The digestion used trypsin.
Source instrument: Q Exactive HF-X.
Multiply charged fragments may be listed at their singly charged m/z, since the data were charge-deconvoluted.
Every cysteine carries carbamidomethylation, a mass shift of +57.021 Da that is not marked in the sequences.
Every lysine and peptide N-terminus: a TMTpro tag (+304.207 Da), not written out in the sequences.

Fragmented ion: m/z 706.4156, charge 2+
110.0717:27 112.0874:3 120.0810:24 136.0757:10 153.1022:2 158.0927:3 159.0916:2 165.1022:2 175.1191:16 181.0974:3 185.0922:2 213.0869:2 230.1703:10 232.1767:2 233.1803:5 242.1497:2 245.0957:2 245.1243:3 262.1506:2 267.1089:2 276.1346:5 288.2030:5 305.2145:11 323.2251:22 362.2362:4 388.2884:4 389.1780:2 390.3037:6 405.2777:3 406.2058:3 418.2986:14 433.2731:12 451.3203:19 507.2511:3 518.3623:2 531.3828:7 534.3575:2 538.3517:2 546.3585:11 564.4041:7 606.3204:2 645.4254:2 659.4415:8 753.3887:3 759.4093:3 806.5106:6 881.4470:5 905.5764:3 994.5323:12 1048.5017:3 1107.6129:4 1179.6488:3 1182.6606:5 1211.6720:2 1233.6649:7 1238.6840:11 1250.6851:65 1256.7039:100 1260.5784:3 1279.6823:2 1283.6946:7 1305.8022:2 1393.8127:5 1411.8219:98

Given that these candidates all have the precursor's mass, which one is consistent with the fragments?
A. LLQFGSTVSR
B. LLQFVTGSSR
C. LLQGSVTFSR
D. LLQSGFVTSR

B, LLQFVTGSSR. In terms of matched b and y ions, the counts are 10 for A, 13 for B, 8 for C and 8 for D.

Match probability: 99%
Peak annotations: immonium R-NH3 (112.0874); immonium F (120.0810); y1-NH3+ (158.0927); y1+ (175.1191); y2-NH3+ (245.1243); y2+ (262.1506); intact tag (305.2145); y4-NH3+ (389.1780); a1+ (390.3037); y4+ (406.2058); b1+ (418.2986); y5+ (507.2511); b2+ (531.3828); y6+ (606.3204); b3+ (659.4415); y7+ (753.3887); b4+ (806.5106); y8+ (881.4470); b5+ (905.5764); y9+ (994.5323); precursor+ (1411.8219)